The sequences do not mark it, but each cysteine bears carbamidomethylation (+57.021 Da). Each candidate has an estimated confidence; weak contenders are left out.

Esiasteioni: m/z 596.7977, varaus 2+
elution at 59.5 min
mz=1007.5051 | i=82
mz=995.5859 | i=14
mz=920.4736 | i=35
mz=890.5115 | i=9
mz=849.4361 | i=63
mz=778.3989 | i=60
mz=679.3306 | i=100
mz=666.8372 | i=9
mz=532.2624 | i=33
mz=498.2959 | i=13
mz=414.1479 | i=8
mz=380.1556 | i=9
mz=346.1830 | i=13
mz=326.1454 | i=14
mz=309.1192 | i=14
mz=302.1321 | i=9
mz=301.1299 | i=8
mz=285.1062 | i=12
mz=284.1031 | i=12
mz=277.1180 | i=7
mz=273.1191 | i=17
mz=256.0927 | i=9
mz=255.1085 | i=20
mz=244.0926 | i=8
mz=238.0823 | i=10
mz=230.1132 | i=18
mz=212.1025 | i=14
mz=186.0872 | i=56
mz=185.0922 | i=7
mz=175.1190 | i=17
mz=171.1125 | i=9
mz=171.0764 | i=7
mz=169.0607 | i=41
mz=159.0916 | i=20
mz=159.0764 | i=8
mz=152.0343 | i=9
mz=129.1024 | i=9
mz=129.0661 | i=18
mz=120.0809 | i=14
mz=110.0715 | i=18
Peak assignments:
mz,ion
175.1190,y1
346.1830,y3
532.2624,y4
679.3306,y5
778.3989,y6
849.4361,y7
920.4736,y8
1007.5051,y9
186.0872,b2
273.1191,b3
169.0607,b2-NH3
255.1085,b3-H2O
256.0927,b3-NH3
326.1454,b4-H2O
159.0764,SA internal
171.1125,AV internal
212.1025,SAA-H2O internal
230.1132,SAA internal
301.1299,WN internal
120.0809,imm F
159.0916,imm W
Rank 1: GQSAAVFWNGR [99%]
Mods: none
Theoretical neutral mass: 1191.5785 Da
Backbone bonds with an ion: 8 of 10
Protein: Eukaryotic translation initiation factor 3 subunit B (PRT1, A0A0F7SQ31)
Protein positions: 163-173
Protein's organism: Phaffia rhodozyma
Order not fixed by the main ion series: G1-Q2, N9-G10

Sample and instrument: Sampled organism(s): Phaffia rhodozyma. Conditions of this sample: strain: CBS 6938; material: cells; time: 12 h culture; extract: K-ε-GG ubiquitin remnant peptide enrichment. The protein sample was treated with trypsin for digestion. The instrument in this experiment was Q Exactive HF-X; ions were fragmented by HCD.